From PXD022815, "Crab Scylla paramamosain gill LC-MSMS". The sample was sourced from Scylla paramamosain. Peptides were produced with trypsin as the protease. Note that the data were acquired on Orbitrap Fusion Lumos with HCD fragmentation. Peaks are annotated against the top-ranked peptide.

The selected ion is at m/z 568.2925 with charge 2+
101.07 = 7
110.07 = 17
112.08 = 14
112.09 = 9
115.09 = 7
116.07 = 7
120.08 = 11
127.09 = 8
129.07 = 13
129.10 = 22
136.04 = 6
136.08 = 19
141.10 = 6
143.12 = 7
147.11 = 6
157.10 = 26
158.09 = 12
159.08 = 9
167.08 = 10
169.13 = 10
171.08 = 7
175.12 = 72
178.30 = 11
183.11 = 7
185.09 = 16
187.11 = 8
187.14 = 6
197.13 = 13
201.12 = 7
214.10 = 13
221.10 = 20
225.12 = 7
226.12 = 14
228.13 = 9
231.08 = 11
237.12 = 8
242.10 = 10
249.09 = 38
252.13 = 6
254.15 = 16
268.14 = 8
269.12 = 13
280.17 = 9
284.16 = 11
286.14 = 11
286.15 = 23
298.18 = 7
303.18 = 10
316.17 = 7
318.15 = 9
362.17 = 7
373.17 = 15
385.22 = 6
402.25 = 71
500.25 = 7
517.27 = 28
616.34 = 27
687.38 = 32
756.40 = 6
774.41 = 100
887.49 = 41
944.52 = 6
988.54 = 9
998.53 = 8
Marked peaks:
immonium Q: 101.07
immonium R-17: 112.09
y1-17: 158.09
internal-SA: 159.08
y1: 175.12
internal-LS-18: 183.11
b2-64: 185.09
internal-LS: 201.12
a2: 221.10
internal-VQ: 228.13
b2-18: 231.08
b2: 249.09
internal-AVD: 286.14
y2-17: 286.15
b3-64: 298.18
y2: 303.18
b3: 362.17
internal-SAVD: 373.17
y3-17: 385.22
y3: 402.25
y4-17: 500.25
y4: 517.27
y5: 616.34
y6: 687.38
y7-18: 756.40
y7: 774.41
y8: 887.49
y9: 988.54
Possible peptides: {"M[Oxidation]TLSAVDVQR": "99%"}
Theoretical neutral mass: 1134.5703 Da; Error: +0.1 ppm; Explained intensity: 62%; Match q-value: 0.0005; From protein: Calponin-homology (CH) domain-containing protein (O3P69_019218, A0AAW0SWZ8); Location: 644-653; Precursor neutral mass: 1134.570 Da